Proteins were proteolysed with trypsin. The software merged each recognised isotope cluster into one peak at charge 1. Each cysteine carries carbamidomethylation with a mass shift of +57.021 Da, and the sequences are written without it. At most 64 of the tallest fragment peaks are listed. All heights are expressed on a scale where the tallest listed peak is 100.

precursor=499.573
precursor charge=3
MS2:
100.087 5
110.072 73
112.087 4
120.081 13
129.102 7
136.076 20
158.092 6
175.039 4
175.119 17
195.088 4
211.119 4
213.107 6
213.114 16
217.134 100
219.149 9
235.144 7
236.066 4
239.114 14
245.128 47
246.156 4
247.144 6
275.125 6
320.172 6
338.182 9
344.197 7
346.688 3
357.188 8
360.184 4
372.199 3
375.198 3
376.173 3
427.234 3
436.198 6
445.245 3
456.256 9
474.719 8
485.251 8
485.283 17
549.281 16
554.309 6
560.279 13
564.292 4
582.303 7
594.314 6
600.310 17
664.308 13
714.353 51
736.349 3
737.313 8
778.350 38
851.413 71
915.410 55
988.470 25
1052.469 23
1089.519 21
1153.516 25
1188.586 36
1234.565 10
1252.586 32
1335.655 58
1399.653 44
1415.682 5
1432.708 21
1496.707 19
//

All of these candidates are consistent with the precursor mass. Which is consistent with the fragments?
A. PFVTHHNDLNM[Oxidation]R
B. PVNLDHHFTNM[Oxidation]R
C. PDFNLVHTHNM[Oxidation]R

Answer: A, PFVTHHNDLNM[Oxidation]R. How many b and y ions does each candidate match? 16 for A, 3 for B and 3 for C.

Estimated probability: 99%
Labelled peaks: 217.134 a2; 110.072 H immonium; 851.413 y7-CH4SO; 1335.655 y11-CH4SO; 915.410 y7; 714.353 y6-CH4SO; 245.128 b2; 1399.653 y11; 778.350 y6; 1188.586 y10-CH4SO; 1252.586 y10; 1153.516 y9; 988.470 y8-CH4SO; 1052.469 y8; 1089.519 y9-CH4SO; 1496.707 precursor; 600.310 y5-CH4SO; 485.283 y4-CH4SO; 175.119 y1; 549.281 y4; 239.114 int(TH); 120.081 F immonium; 664.308 y5; 1234.565 y10-H2O; 219.149 int(FV-CO); 338.182 int(VTH); 485.251 int(FVTH); 474.719 b8(2+); 582.303 b5; 344.197 b3; 554.309 a5; 247.144 int(FV); 320.172 int(VTH-H2O); 158.092 y1-NH3; 436.198 y3; 275.125 int(HH); 360.184 b6(2+); 112.087 R-NH3 immonium; 211.119 int(TH-CO); 564.292 b5-H2O; 372.199 y3-CH4SO; 445.245 b4; 427.234 b4-H2O; 376.173 int(THH)